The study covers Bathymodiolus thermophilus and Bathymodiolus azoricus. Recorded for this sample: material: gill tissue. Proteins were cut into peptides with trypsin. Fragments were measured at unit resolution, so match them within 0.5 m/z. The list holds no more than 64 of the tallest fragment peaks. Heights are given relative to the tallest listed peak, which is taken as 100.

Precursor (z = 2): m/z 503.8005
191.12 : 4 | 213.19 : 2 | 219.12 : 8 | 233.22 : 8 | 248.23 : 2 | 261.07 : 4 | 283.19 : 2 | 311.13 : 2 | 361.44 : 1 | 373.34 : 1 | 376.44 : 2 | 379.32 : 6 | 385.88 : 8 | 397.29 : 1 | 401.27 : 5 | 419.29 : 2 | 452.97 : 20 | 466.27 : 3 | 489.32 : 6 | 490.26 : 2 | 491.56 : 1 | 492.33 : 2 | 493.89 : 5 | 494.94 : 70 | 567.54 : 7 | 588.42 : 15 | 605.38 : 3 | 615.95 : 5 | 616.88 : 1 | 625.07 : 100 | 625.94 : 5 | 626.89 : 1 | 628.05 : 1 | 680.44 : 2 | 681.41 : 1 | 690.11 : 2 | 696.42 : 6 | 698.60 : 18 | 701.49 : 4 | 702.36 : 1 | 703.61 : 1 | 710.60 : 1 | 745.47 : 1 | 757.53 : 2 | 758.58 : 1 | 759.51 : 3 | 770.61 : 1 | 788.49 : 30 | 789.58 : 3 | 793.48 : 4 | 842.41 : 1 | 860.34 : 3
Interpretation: FASIVQLTK 99%
Mods: none
Chemical formula: C47H79N11O13
Calculated mass: 1005.5859 Da
Intensity explained: 41%
Residues the ladder does not order: F1-A2, Q6-L7, T8-K9
Interpreted peaks: {"191.12": "a2+", "219.12": "b2+", "248.23": "y2+", "385.88": "y7-H2O++", "401.27": "b4-H2O+", "489.32": "y4+", "490.26": "y4+ M+1", "494.94": "precursor-H2O++", "588.42": "y5+", "701.49": "y6+", "702.36": "y6+ M+1", "759.51": "b7+", "788.49": "y7+", "789.58": "y7+ M+1"}